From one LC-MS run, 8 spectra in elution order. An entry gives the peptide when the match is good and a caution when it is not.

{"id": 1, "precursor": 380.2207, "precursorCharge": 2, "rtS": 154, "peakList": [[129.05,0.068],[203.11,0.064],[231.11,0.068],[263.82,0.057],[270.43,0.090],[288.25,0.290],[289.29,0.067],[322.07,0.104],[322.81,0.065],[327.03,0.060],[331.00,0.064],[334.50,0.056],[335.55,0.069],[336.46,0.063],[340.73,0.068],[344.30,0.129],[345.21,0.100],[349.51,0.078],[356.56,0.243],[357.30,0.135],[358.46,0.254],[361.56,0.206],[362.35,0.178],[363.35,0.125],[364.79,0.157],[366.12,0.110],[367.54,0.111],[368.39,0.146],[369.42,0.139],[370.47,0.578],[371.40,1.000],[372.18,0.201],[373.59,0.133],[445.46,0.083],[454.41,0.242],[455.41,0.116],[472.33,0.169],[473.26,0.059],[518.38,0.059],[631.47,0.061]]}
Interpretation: GALTELR
Confidence in the match: 0.35
Also possible: something else [0.65]
Ions assigned:
- 288.25: y2 +LR
- 518.38: y4 +TE
- 631.47: y5 +L
- 129.05: b2 +GA
- 472.33: b5 +LTE
- 371.40: parent-H2O²⁺
- 473.26: b5 iso1

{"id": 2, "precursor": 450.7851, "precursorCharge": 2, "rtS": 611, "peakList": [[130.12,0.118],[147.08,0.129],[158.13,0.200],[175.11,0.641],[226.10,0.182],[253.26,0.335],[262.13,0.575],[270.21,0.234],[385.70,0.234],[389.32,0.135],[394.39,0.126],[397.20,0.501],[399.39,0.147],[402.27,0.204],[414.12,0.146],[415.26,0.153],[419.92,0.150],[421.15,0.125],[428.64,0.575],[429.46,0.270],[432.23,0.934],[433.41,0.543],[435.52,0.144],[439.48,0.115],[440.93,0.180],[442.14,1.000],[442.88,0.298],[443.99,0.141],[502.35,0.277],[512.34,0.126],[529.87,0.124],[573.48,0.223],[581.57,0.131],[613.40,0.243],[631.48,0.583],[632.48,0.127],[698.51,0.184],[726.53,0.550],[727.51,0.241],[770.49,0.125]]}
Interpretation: IREITLR
Confidence in the match: 0.90
Ions assigned:
- 175.11: y1 +R
- 389.32: y3 +TL
- 502.35: y4 +I
- 631.48: y5 +E
- 394.39: y6²⁺ +R
- 270.21: b2 +IR
- 399.39: b3 +E
- 512.34: b4 +I
- 613.40: b5 +T
- 726.53: b6 +L
- 158.13: y1-NH3
- 770.49: y6-NH3
- 253.26: b2-NH3
- 698.51: a6
- 442.14: parent-H2O²⁺
- 632.48: y5 iso1
- 727.51: b6 iso1

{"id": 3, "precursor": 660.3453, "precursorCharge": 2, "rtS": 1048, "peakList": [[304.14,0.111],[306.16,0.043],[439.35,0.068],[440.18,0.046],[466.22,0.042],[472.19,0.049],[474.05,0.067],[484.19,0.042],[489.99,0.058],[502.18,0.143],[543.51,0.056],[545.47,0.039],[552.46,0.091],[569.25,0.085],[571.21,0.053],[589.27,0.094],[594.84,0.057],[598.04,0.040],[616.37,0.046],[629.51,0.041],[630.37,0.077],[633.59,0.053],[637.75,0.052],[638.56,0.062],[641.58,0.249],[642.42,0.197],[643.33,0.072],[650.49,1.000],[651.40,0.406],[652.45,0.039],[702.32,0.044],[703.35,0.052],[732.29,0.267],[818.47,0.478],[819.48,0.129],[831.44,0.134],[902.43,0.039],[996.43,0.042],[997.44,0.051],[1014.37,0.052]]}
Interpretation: TDEGVPVEAFKK
Confidence in the match: 0.45
Also possible: something else [0.55]
Ions assigned:
- 818.47: y7
- 552.46: y10²⁺ +EGV
- 502.18: b5
- 703.35: y6-H2O
- 484.19: b5-H2O
- 819.48: y7 iso1

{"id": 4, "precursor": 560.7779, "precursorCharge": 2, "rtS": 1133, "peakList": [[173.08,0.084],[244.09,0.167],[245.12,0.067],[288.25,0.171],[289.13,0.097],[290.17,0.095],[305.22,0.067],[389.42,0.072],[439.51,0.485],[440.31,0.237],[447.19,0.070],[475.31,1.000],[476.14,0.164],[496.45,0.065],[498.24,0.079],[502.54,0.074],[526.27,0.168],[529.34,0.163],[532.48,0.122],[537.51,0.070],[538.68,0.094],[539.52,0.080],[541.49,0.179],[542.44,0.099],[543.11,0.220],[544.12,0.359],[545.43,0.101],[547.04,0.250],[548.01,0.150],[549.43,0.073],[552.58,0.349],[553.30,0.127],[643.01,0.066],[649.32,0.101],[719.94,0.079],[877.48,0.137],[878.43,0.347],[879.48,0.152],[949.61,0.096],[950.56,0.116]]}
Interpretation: TAAPMC[+57.0215]ALTGK
Confidence in the match: 0.75
Also possible: something else [0.25]
Ions assigned:
- 305.22: y3 +TGK
- 649.32: y6 +C[+57.0215]AL
- 877.48: y8 +PM
- 439.51: y8²⁺
- 173.08: b2 +TA
- 244.09: b3 +A
- 288.25: y3-NH3
- 552.58: parent-NH3²⁺

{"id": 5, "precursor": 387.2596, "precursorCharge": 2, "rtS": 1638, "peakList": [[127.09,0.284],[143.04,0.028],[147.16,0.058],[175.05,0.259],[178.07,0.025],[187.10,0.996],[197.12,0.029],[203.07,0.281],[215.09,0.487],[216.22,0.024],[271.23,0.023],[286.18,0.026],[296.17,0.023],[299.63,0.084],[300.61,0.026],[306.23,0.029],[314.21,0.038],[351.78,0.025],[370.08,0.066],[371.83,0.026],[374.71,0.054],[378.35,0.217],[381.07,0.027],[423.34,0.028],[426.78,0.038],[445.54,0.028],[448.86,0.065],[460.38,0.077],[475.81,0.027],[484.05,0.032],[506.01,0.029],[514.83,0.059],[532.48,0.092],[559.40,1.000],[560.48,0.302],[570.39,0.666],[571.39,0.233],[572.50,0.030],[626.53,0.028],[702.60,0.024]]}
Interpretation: no confident match

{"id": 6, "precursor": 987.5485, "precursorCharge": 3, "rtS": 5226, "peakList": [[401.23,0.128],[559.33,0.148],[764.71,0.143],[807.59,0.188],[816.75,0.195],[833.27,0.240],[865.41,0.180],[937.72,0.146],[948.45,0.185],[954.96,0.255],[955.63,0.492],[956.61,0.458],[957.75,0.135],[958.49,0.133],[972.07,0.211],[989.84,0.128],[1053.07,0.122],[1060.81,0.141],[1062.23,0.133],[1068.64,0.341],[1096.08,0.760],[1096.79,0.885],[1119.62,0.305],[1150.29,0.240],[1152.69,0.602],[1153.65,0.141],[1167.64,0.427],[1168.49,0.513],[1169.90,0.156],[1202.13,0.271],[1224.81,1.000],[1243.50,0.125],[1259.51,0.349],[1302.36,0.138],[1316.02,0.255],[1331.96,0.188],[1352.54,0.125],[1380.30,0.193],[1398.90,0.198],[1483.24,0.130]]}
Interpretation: none found

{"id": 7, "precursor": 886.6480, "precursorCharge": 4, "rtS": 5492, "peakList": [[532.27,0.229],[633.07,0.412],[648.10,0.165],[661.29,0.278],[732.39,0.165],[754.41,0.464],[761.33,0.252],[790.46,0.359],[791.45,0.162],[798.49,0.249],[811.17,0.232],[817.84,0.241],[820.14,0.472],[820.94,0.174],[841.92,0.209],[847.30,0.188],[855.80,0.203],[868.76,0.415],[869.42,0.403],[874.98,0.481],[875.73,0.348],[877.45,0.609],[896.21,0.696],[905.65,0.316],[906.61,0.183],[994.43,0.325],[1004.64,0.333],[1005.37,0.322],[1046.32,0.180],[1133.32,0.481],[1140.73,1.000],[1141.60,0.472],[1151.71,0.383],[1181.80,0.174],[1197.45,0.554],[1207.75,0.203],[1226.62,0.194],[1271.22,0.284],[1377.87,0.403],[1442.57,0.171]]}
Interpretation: no peptide assigned

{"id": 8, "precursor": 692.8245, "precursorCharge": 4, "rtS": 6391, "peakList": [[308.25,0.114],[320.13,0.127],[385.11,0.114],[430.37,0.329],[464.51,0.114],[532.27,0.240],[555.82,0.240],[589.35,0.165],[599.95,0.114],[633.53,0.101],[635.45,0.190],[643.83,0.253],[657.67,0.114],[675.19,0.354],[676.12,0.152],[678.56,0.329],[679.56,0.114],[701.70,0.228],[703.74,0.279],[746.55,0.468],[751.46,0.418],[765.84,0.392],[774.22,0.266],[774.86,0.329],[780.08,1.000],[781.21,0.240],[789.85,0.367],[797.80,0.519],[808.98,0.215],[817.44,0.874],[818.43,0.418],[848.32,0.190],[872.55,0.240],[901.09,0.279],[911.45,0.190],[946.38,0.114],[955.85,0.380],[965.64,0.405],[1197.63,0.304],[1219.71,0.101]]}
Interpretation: unassigned

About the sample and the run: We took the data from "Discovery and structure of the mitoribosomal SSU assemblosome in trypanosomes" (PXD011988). Sampled organism(s): Trypanosoma brucei brucei TREU927. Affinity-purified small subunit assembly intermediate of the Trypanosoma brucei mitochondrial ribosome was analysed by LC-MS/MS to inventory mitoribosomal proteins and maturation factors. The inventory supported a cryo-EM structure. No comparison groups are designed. Sample details: strain: TREU927; material: affinity-purified mitoribosomal small subunit assembly intermediate. The proteins had been digested by trypsin. MS instrument: LTQ Orbitrap Elite. Fragment m/z values are accurate only to about 0.5.